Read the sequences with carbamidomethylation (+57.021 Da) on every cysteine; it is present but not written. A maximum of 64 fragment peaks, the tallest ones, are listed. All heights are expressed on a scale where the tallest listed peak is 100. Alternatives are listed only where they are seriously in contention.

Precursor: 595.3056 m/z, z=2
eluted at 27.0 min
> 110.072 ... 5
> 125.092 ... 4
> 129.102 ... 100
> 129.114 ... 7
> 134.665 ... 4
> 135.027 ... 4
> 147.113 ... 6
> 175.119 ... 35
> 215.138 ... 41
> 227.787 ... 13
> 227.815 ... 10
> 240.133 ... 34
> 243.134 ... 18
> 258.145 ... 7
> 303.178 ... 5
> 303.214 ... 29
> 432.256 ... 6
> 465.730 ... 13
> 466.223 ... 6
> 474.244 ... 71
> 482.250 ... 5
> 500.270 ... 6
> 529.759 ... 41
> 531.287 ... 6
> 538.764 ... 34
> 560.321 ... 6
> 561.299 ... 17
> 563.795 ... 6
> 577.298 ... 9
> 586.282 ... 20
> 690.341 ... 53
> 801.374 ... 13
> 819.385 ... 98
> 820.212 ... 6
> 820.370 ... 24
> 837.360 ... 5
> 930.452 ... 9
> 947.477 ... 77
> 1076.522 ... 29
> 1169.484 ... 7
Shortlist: {"IEKEEEEKR": "almost certain, 99%"}
PTMs: none
Elemental formula: C49H84N14O20
Theoretical neutral mass: 1188.5986 Da
Mass error: -1.7 ppm
Matched intensity: 72%
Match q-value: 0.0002
Protein's organism: Mus musculus
Measured neutral mass: 1188.597 Da
Order not fixed by the main ion series: none
Assignments: 129.114 (R immonium), 175.119 (y1), 215.138 (a2), 240.133 (int(EK-H2O)), 243.134 (b2), 258.145 (int(EK)), 303.214 (y2), 432.256 (y3), 465.730 (y7-NH3(2+)), 474.244 (y7(2+)), 500.270 (b4), 529.759 (y8-H2O(2+)), 538.764 (y8(2+)), 561.299 (y4), 690.341 (y5), 801.374 (y6-H2O), 819.385 (y6), 930.452 (y7-NH3), 947.477 (y7), 1076.522 (y8)

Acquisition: Sample species: Mus musculus. The proteins had been digested by trypsin. How were the spectra acquired? On Orbitrap Exploris 480, using HCD.